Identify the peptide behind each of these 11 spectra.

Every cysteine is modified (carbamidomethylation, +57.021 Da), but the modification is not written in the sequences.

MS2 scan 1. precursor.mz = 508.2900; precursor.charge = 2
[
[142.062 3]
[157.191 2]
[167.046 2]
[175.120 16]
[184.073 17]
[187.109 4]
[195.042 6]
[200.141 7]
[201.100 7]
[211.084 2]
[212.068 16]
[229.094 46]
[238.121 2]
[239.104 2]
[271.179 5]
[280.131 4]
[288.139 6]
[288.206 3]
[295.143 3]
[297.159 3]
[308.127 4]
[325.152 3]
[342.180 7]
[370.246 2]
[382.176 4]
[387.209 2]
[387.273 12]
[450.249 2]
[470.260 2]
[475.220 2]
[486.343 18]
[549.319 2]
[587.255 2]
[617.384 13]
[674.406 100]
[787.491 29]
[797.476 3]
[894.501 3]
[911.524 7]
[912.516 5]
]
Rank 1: NNIGMVVIR
Certainty: very high
Matched peaks: 175.120 is y1 | 201.100 is a2 | 211.084 is b2-H2O | 212.068 is b2-NH3 | 229.094 is b2 | 271.179 is y2-NH3 | 288.139 is internal GMV | 288.206 is y2 | 325.152 is b3-NH3 | 342.180 is b3 | 370.246 is y3-NH3 | 382.176 is b4-NH3 | 387.209 is internal GMVV | 387.273 is y3 | 486.343 is y4 | 617.384 is y5 | 674.406 is y6 | 787.491 is y7

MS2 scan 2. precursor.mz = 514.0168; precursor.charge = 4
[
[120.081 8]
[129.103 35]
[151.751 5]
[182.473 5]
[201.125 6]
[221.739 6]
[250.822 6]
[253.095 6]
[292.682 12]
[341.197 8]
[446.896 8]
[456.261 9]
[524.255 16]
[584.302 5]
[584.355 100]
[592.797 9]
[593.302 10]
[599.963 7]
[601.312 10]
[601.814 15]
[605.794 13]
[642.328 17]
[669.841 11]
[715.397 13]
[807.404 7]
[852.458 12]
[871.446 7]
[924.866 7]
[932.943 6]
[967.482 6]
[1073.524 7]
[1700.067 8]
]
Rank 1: KPSKTETNSIDHMPSRPK
Certainty: high
Matched peaks: 129.103 is y1-H2O | 201.125 is internal SI | 253.095 is internal DH | 292.682 is y5^2+ | 341.197 is internal PSR | 446.896 is b12^3+ | 584.302 is y10^2+ | 584.355 is y5 | 592.797 is b11-NH3^2+ | 593.302 is b11-NH3^2+ 13C | 601.312 is b11^2+ | 642.328 is y17^3+ | 669.841 is b12^2+ | 715.397 is y6 | 852.458 is y7 | 967.482 is y8

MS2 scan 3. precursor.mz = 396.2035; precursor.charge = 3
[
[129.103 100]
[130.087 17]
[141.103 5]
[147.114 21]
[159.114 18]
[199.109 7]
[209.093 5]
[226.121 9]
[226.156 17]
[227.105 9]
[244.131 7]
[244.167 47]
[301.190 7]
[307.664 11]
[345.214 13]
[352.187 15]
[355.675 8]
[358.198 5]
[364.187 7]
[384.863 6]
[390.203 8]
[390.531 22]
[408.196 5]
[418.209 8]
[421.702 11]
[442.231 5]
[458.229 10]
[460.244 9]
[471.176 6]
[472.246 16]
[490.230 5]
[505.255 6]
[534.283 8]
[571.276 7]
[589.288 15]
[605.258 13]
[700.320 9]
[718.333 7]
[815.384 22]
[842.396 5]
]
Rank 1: DKKPEEDTPK
Certainty: very high
Matched peaks: 129.103 is y1-H2O | 130.087 is y1-NH3 | 147.114 is y1 | 199.109 is internal TP | 226.121 is b2-H2O | 226.156 is y2-H2O | 227.105 is b2-NH3 | 244.131 is b2 | 244.167 is y2 | 345.214 is y3 | 355.675 is b6-NH3^2+ | 364.187 is b6^2+ | 390.203 is precursor-H2O^3+ | 390.531 is precursor-NH3^3+ | 408.196 is y7^2+ | 421.702 is b7^2+ | 442.231 is y4-H2O | 460.244 is y4 | 471.176 is internal PEED | 472.246 is y8^2+ | 571.276 is y5-H2O | 589.288 is y5 | 700.320 is y6-H2O | 718.333 is y6 | 815.384 is y7 | 842.396 is b7

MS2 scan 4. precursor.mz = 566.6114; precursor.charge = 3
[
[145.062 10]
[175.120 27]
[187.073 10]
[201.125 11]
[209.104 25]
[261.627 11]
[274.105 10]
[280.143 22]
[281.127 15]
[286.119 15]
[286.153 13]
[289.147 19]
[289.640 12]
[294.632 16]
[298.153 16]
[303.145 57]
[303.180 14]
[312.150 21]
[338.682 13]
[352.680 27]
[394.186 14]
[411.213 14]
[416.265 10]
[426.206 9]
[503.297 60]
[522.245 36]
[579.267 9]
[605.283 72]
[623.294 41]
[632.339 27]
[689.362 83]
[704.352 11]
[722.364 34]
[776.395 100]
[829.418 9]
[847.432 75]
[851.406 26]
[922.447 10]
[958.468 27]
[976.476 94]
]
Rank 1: AHANQTVEASGESLQR
Certainty: very high
Matched peaks: 145.062 is internal SG | 175.120 is y1 | 187.073 is internal GE | 201.125 is internal TV | 209.104 is b2 | 261.627 is b5^2+ | 274.105 is internal SGE | 280.143 is b3 | 286.153 is y2-NH3 | 303.145 is b6-H2O^2+ | 303.180 is y2 | 312.150 is b6^2+ | 352.680 is b7-H2O^2+ | 394.186 is b4 | 416.265 is y3 | 426.206 is b8^2+ | 503.297 is y4 | 522.245 is b5 | 605.283 is b6-H2O | 623.294 is b6 | 632.339 is y5 | 689.362 is y6 | 704.352 is b7-H2O | 722.364 is b7 | 776.395 is y7 | 829.418 is y8-H2O | 847.432 is y8 | 851.406 is b8 | 922.447 is b9 | 958.468 is y9-H2O | 976.476 is y9

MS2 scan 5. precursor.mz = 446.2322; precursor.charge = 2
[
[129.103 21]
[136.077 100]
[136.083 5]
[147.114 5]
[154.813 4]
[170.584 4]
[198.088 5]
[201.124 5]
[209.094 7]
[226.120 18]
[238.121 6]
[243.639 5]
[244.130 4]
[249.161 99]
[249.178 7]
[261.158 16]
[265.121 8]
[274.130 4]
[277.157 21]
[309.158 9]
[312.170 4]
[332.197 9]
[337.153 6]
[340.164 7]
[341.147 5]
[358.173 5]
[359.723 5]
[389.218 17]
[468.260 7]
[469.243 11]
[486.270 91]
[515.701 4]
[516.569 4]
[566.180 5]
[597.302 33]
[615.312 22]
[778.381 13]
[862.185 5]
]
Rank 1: LYEPGANK
Certainty: very high
Matched peaks: 129.103 is y1-H2O | 136.077 is immonium Y | 147.114 is y1 | 226.120 is internal PGA | 243.639 is y5^2+ | 244.130 is y2-NH3 | 249.161 is a2 | 261.158 is y2 | 277.157 is b2 | 332.197 is y3 | 340.164 is internal PGAN | 389.218 is y4 | 469.243 is y5-NH3 | 486.270 is y5 | 597.302 is y6-H2O | 615.312 is y6 | 778.381 is y7

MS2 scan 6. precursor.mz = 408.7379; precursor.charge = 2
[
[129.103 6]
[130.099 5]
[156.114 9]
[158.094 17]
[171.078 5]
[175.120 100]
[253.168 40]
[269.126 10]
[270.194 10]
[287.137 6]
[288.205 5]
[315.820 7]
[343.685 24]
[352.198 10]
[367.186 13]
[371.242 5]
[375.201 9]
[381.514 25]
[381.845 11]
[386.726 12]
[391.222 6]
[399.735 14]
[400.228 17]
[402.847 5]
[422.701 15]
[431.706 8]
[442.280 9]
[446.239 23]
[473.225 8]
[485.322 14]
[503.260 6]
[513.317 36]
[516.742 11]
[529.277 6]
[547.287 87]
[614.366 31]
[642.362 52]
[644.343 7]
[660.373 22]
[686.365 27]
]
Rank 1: LRTAAER
Certainty: very high
Matched peaks: 158.094 is y1-NH3 | 175.120 is y1 | 253.168 is b2-NH3 | 270.194 is b2 | 287.137 is y2-NH3 | 343.685 is y6-NH3^2+ | 352.198 is y6^2+ | 371.242 is b3 | 375.201 is y3 | 399.735 is precursor-H2O^2+ | 400.228 is precursor-NH3^2+ | 442.280 is b4 | 446.239 is y4 | 485.322 is a5 | 513.317 is b5 | 529.277 is y5-H2O | 547.287 is y5 | 614.366 is a6 | 642.362 is b6 | 686.365 is y6-NH3

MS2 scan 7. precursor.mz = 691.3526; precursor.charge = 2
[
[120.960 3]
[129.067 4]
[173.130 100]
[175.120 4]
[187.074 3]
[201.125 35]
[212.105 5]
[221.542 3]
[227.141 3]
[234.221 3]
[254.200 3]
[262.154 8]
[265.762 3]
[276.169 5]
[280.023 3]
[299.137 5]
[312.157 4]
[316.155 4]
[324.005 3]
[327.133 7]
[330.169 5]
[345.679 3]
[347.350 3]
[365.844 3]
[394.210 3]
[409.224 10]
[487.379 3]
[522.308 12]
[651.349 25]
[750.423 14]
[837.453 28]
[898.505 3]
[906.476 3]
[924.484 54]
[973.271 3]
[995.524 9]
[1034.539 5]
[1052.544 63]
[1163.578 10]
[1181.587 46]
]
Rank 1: SLEGASSVELFSR
Certainty: very high
Matched peaks: 129.067 is internal GA | 173.130 is a2 | 175.120 is y1 | 187.074 is internal EG | 201.125 is b2 | 262.154 is y2 | 312.157 is b3-H2O | 316.155 is internal SVE | 330.169 is b3 | 409.224 is y3 | 522.308 is y4 | 651.349 is y5 | 750.423 is y6 | 837.453 is y7 | 906.476 is y8-H2O | 924.484 is y8 | 995.524 is y9 | 1034.539 is y10-H2O | 1052.544 is y10 | 1163.578 is y11-H2O | 1181.587 is y11

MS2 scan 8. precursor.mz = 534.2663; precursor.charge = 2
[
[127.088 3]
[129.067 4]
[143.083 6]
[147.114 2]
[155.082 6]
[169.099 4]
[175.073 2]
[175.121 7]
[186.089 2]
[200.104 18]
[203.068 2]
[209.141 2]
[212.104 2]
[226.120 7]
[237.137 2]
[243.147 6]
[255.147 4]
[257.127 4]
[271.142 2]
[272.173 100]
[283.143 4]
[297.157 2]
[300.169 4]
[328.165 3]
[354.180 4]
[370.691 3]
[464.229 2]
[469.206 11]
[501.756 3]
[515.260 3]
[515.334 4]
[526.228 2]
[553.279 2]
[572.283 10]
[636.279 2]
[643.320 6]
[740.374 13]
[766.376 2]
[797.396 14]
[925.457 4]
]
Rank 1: AAGAGPAGAGDPR
Certainty: very high
Matched peaks: 127.088 is internal GP-CO | 129.067 is internal AG | 143.083 is b2 | 155.082 is internal GP | 169.099 is internal PA | 175.121 is y1 | 186.089 is internal GAG | 200.104 is b3 | 226.120 is internal AGP | 243.147 is a4 | 255.147 is y2-NH3 | 257.127 is internal AGAG | 271.142 is b4 | 272.173 is y2 | 283.143 is internal GAGP | 297.157 is internal AGPA | 300.169 is a5 | 328.165 is b5 | 354.180 is internal PAGAG | 370.691 is y8^2+ | 469.206 is internal PAGAGD | 515.260 is y5 | 553.279 is b8 | 572.283 is y6 | 643.320 is y7 | 740.374 is y8 | 797.396 is y9 | 925.457 is y11

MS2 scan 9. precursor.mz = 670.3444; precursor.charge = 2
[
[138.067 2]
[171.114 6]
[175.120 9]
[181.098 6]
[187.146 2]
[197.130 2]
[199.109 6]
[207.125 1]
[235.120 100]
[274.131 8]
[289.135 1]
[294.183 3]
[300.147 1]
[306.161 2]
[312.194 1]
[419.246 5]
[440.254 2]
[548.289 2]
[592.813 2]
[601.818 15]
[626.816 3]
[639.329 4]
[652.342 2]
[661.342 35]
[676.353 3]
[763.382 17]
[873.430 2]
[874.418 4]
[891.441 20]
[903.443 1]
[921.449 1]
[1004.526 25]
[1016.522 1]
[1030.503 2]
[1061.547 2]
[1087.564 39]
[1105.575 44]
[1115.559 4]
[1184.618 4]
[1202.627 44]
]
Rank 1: HPTLQSQEIMR
Certainty: very high
Matched peaks: 171.114 is internal PT-CO | 175.120 is y1 | 181.098 is internal PT-H2O | 199.109 is internal PT | 207.125 is a2 | 235.120 is b2 | 289.135 is y2-NH3 | 294.183 is internal PTL-H2O | 306.161 is y2 | 312.194 is internal PTL | 419.246 is y3 | 440.254 is internal PTLQ | 548.289 is y4 | 592.813 is y10-H2O^2+ | 601.818 is y10^2+ | 661.342 is precursor-H2O^2+ | 676.353 is y5 | 763.382 is y6 | 873.430 is y7-H2O | 874.418 is y7-NH3 | 891.441 is y7 | 903.443 is b8-H2O | 921.449 is b8 | 1004.526 is y8 | 1016.522 is b9-H2O | 1087.564 is y9-H2O | 1105.575 is y9 | 1184.618 is y10-H2O | 1202.627 is y10

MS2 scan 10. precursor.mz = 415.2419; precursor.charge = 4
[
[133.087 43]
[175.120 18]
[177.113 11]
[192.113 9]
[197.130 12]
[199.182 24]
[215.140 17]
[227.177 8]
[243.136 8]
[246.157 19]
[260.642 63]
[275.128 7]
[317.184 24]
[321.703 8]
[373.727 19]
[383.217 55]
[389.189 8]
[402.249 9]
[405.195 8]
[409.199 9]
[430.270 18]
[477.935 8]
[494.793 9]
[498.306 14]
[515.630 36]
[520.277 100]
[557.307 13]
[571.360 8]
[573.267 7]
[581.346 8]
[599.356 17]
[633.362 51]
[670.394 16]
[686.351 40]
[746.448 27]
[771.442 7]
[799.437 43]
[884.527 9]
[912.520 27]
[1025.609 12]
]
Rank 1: ILRDTAELLIHHAR
Certainty: very high
Matched peaks: 175.120 is y1 | 192.113 is y3^2+ | 199.182 is a2 | 215.140 is internal EL-CO | 227.177 is b2 | 243.136 is internal EL | 246.157 is y2 | 260.642 is y4^2+ | 275.128 is internal HH | 317.184 is y5^2+ | 373.727 is y6^2+ | 383.217 is y3 | 430.270 is y7^2+ | 477.935 is y12^3+ | 494.793 is y8^2+ | 498.306 is b4 | 515.630 is y13^3+ | 520.277 is y4 | 571.360 is a5 | 581.346 is b5-H2O | 599.356 is b5 | 633.362 is y5 | 670.394 is b6 | 746.448 is y6 | 771.442 is a7 | 799.437 is b7 | 884.527 is a8 | 912.520 is b8 | 1025.609 is b9

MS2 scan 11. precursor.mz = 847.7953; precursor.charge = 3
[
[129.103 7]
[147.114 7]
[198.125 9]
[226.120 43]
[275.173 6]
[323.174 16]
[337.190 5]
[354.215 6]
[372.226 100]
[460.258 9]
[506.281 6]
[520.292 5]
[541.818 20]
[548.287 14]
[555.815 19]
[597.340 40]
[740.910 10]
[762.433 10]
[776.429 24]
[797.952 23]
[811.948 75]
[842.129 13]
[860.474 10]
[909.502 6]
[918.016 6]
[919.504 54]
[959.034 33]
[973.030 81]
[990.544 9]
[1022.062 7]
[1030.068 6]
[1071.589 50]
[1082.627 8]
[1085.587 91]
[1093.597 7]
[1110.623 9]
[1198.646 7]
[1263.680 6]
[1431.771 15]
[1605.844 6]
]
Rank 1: RRQPVPGGYVPATTAAPPQPQPQK
Certainty: high
Matched peaks: 129.103 is y1-H2O | 147.114 is y1 | 198.125 is internal QP-CO | 226.120 is internal QP | 275.173 is y2 | 323.174 is internal PPQ | 337.190 is internal AAPP | 354.215 is y3-H2O | 372.226 is y3 | 460.258 is y8^2+ | 506.281 is b9^2+ | 548.287 is internal PPQPQ | 555.815 is b10^2+ | 597.340 is y5 | 740.910 is b14^2+ | 776.429 is b15^2+ | 811.948 is b16^2+ | 842.129 is precursor-NH3^3+ | 860.474 is b17^2+ | 919.504 is y8 | 973.030 is b19^2+ | 990.544 is y9 | 1082.627 is a10 | 1085.587 is b21^2+ | 1093.597 is b10-NH3 | 1110.623 is b10 | 1263.680 is y12 | 1431.771 is y14

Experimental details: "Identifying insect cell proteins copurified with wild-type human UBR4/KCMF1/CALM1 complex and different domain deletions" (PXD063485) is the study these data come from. The sample was obtained from Trichoplusia ni. The sample: strain: High Five cells; material: purified recombinant human UBR4/KCMF1/CALM1 complex with copurified insect proteins; extract: HisTrap affinity and size-exclusion purification. Digestion enzyme: trypsin. Spectra were acquired by HCD fragmentation; the instrument was Orbitrap Exploris 480.